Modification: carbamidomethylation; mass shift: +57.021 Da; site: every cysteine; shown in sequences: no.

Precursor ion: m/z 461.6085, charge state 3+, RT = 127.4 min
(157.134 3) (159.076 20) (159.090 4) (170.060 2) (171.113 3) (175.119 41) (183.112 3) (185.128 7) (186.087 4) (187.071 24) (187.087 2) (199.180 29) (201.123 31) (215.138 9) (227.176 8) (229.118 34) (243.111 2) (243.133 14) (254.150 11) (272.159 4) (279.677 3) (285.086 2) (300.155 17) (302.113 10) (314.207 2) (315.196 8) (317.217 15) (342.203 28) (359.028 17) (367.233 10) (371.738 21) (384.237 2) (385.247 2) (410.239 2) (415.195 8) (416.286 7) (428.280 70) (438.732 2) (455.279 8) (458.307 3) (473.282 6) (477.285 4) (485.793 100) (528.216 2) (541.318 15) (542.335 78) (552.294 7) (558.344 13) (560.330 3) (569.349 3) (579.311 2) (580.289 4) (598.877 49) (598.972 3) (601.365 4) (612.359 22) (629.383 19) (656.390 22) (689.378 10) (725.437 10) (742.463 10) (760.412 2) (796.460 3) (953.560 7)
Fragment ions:
175.12,y1
558.34,y5
279.68,y5^2
629.38,y6
315.20,y6^2
742.46,y7
371.74,y7^2
428.28,y8^2
485.79,y9^2
542.34,y10^2
598.88,y11^2
656.39,y12^2
187.07,b2
300.16,b3
541.32,y5-NH3
612.36,y6-NH3
725.44,y7-NH3
953.56,y9-NH3
159.08,a2
272.16,a3
157.13,internal LA-CO
171.11,internal AV
185.13,internal LA
199.18,internal LI-CO
201.12,internal DL-CO
227.18,internal LI
229.12,internal DL
342.20,internal DLI
384.24,internal GAVR
Peptide call: ADLIDLLAGAVRR (0.99)
Formula: C60H107N19O18; Calculated mass: 1381.8041 Da; Precursor error: -0.3 ppm; Backbone bonds with an ion: 9 of 12; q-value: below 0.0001; Protein match: 3-hydroxybenzoate 6-hydroxylase (nahG, Q5LQI0); Position in protein: 105-117; Observed mass: 1381.804 Da; Order taken from the database: G9-R12

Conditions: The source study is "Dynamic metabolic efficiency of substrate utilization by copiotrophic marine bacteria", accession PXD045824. Species in the dataset: Alteromonas macleodii and Ruegeria pomeroyi DSS-3. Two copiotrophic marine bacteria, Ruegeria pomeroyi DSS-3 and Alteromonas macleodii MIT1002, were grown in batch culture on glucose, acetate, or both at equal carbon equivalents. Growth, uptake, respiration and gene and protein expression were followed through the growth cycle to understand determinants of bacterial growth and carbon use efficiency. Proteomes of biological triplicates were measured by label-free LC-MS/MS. Sample conditions: strain: DSS-3; material: cells; medium: glucose + acetate. The digestion used trypsin. Instrument used: Orbitrap Fusion.